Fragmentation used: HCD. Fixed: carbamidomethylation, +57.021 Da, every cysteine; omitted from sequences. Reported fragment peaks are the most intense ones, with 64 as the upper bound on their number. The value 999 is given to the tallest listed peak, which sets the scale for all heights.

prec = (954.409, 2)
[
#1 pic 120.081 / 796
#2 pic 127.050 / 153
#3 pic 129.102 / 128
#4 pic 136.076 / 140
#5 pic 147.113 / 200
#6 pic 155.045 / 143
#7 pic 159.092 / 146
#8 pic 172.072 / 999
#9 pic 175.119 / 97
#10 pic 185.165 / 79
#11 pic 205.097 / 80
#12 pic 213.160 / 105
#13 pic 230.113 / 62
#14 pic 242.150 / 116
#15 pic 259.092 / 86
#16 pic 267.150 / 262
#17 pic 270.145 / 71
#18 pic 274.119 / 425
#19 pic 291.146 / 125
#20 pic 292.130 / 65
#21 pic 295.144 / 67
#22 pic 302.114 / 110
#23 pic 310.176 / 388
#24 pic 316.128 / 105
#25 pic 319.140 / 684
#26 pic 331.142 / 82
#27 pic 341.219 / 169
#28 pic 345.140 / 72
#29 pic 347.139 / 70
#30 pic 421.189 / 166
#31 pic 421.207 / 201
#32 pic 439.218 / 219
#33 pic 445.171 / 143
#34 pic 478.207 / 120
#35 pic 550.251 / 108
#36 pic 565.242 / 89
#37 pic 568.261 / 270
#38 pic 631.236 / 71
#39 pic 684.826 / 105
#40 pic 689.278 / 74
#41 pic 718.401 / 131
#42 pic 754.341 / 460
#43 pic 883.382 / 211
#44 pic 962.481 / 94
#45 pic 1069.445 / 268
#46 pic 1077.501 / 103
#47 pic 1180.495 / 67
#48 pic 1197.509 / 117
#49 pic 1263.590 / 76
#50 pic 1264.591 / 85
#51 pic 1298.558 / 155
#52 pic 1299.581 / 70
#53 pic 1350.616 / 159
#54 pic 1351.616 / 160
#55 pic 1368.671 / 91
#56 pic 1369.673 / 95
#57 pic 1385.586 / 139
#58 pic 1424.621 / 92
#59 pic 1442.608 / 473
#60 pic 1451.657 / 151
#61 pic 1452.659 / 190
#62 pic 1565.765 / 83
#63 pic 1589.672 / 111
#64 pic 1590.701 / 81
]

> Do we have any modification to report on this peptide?
No, none.

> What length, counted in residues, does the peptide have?
It contains 16 residues.

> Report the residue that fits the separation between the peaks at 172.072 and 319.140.
The separation is 147.068, consistent with phenylalanine (F) at residue mass 147.068.

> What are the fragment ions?
Imm-F 120.081 | y1-H2O+ 129.102 | Imm-Y 136.076 | y1+ 147.113 | b2-NH3+ 155.045 | Imm-W 159.092 | b2+ 172.072 | internal-FG 205.097 | internal-TQ 230.113 | internal-EE 259.092 | internal-FF-CO 267.150 | internal-FGS-H2O 274.119 | a3+ 291.146 | internal-FGS 292.130 | internal-FF 295.144 | b3-NH3+ 302.114 | y2+ 310.176 | internal-EW 316.128 | b3+ 319.140 | internal-TQD 345.140 | y3-H2O+ 421.207 | y3+ 439.218 | internal-EWE 445.171 | y4-H2O+ 550.251 | y4+ 568.261 | y5+ 754.341 | y6+ 883.382 | y8+ 1069.445 | y9+ 1197.509 | y10+ 1298.558 | y11+ 1385.586 | y12+ 1442.608 | y13+ 1589.672

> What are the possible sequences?
GNFFGSTQDAEWEEYK
Estimated confidence: 99%
Also possible: nothing close

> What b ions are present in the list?
b2 and b3.

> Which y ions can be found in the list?
y1, y2, y3, y4, y5, y6, y8, y9, y10, y11, y12 and y13.

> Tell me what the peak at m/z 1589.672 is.
m/z 1589.672 = y13+; the last 13 residues (FGSTQDAEWEEYK), charge 1+.

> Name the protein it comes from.
CWF19-like protein 1 (CWF19L1, Q69YN2), residues 42 to 57.